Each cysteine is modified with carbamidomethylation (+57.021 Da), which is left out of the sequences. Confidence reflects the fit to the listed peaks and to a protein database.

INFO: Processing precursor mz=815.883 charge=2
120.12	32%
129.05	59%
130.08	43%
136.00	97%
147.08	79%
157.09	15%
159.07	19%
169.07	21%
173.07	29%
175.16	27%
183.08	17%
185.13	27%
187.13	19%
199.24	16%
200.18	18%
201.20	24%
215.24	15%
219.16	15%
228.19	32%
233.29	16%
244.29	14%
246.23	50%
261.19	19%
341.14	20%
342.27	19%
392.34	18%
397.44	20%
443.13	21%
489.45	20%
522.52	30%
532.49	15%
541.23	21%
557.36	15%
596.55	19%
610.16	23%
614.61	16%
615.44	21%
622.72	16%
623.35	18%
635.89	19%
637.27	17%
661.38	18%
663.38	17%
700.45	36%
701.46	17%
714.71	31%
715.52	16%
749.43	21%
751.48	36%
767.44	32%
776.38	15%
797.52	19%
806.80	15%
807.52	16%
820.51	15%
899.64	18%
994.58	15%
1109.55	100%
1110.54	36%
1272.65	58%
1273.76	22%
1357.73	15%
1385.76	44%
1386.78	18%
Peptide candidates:
- SDYEDRIDDYIVK (firm)
PTMs: none
Elemental formula: C71H107N17O27
Cleavages seen: 6 of 12
Source protein: Pole-localizer protein TmaR (tmaR, P57621)
Residues: 70-82
Precursor neutral mass: 1629.751 Da
Residues the ladder does not order: S1-D5, R6-D8
Assignments: 136.00: imm. Y; 147.08: y1; 175.16: a2; 185.13: b2-18; 228.19: y2-18; 246.23: y2; 522.52: y4; 610.16: b5; 637.27: y5; 749.43: b6-17; 806.80: prec-18(2+); 994.58: b8; 1109.55: b9; 1110.54: b9 isotope; 1272.65: b10; 1273.76: b10 isotope; 1357.73: a11; 1385.76: b11; 1386.78: b11 isotope

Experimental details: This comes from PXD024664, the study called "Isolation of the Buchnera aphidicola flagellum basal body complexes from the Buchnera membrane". The analysed material came from Buchnera aphidicola str. APS (Acyrthosiphon pisum). Conditions of this sample: strain: APS (symbiont of Acyrthosiphon pisum); material: Buchnera cells isolated from pea aphids; host: Acyrthosiphon pisum line LSR1, 4th instar. Proteins were proteolysed with trypsin. Spectra from Orbitrap Fusion. Fragments were measured at unit resolution, so match them within 0.5 m/z.